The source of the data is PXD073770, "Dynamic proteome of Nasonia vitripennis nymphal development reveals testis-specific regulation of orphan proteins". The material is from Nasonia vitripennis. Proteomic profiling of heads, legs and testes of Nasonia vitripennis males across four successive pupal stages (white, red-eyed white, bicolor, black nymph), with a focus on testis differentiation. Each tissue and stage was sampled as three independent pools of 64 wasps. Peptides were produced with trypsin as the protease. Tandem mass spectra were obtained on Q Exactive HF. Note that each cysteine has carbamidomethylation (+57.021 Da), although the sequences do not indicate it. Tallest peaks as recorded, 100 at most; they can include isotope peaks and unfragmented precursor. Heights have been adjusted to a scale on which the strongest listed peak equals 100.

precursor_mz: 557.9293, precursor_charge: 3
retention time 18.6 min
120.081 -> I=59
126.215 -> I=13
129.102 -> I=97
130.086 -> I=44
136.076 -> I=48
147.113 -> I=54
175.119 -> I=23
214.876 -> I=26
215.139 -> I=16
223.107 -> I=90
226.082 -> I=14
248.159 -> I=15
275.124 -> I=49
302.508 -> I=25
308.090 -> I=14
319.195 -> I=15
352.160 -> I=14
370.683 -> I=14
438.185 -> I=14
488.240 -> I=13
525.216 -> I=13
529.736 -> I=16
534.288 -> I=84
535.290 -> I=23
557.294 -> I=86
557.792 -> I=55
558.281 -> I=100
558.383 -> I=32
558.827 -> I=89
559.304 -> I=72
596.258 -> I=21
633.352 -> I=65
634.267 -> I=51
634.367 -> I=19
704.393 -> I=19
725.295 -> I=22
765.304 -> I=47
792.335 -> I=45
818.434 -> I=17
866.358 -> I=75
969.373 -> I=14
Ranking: {"HHYSAEENAVTNATK": "firm"}
Elemental formula: C70H106N22O26 | Intensity explained: 37% | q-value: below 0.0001 | Neutral mass: 1670.766 Da | Residues the ladder does not order: T11-N12
Assigned peaks:
  147.113 y1
  248.159 y2
  319.195 y3
  534.288 y5
  633.352 y6
  704.393 y7
  818.434 y8
  275.124 b2
  438.185 b3
  525.216 b4
  596.258 b5
  725.295 b6
  129.102 y1-18
  130.086 y1-17
  136.076 imm Y
  535.290 y5 isotope